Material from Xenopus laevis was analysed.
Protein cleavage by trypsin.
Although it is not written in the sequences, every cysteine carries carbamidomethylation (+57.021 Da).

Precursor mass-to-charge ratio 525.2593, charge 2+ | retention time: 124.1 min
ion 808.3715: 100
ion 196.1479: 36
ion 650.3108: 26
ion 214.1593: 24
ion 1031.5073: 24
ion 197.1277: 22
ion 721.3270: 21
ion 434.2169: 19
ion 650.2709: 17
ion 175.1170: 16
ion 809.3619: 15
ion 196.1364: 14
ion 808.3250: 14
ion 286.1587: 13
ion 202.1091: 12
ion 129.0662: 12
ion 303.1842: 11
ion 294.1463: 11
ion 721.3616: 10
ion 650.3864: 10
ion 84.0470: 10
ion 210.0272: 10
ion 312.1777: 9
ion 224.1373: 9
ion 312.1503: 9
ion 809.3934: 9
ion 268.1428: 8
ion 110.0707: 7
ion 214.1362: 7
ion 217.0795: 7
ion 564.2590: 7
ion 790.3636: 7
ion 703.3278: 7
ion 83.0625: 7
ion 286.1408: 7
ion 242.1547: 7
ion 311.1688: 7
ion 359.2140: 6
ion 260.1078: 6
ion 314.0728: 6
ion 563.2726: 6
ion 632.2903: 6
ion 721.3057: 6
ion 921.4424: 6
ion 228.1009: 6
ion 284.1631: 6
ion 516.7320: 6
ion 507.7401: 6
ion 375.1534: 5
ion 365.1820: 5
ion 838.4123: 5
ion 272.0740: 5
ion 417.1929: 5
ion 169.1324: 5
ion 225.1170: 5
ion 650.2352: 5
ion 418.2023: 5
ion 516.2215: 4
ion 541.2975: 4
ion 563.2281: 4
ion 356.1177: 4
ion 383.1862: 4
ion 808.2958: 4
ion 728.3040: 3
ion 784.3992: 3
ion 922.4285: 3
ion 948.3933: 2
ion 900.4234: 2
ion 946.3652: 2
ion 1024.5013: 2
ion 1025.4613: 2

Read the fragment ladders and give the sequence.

Precursor m/z 525.2593 at 2+ works out to 1048.504 Da neutral mass.

y-ion series, C-terminus onward, starting at 19.018 (water plus a proton):
y1 175.1170: +156.0992 = R
y2 303.1842: +128.0672 = Q
y3 434.2169: +131.0327 = M
y4 563.2726: +129.0557 = E
y5 650.3108: +87.0382 = S
y7 808.3715: +158.0607 = maybe A + S, or G + T; order not shown
y8 921.4424: +113.0709 = L/I
From the last y ion to the whole peptide (MH+): 128.07 = Q

These steps get as far as QL{158.0607}SEMQR, leaving the gaps open. I and L are not distinguished.

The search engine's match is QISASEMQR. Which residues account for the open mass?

SA weighs 158.069, for the gap of 158.0607.
The whole peptide comes to 1048.497 Da, against 1048.504 measured.

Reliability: secure
Interpreted peaks: imm(E-H2O) = 84.05, y1 = 175.12, a2 = 214.16, b2-H2O = 224.14, b2-NH3 = 225.12, b2 = 242.15, internal MQ = 260.11, y2-NH3 = 286.16, y2 = 303.18, b3-H2O = 311.17, b3-NH3 = 312.15, internal SASE = 375.15, b4-NH3 = 383.19, y3-NH3 = 417.19, y3 = 434.22, precursor-NH3++ = 516.73, y4 = 563.27, y5-H2O = 632.29, y5 = 650.31, y6-H2O = 703.33, y6 = 721.33, y7-H2O = 790.36, y7 = 808.37, y7 M+1 = 809.36, y8 = 921.44